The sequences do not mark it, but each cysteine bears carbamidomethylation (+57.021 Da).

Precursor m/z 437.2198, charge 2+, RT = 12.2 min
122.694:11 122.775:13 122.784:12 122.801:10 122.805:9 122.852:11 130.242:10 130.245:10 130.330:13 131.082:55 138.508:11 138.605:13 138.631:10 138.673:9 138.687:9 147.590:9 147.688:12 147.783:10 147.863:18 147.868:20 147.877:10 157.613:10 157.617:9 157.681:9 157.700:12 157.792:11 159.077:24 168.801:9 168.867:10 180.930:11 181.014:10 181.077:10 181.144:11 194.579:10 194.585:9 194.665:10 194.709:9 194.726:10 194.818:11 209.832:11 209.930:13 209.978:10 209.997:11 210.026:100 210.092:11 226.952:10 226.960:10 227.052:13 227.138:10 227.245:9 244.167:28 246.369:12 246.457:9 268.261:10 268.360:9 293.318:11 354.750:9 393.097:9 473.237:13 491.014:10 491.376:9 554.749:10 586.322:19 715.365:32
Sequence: SAELDNPK
Estimated confidence: 98%
Formula: C36H60N10O15; Mass error: +1.2 ppm; Share of listed intensity explained: 20%; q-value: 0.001; Neutral mass: 872.425 Da; Residues the ladder does not order: S1-A2, D5-N6, P7-K8
Ions assigned: 244.167: y2, 473.237: y4, 586.322: y5, 715.365: y6, 159.077: b2, 227.138: y2-NH3, 131.082: a2

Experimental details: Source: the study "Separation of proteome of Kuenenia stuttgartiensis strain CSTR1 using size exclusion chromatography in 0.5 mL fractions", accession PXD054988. The sample was obtained from Candidatus Kuenenia stuttgartensis. Experimental condition: run type: fraction series; strain: CSTR1; material: cell extract; extract: size exclusion fraction F4 (0.5 mL); fraction: F4. Protein cleavage by trypsin. Instrument and fragmentation method: Orbitrap Fusion, HCD.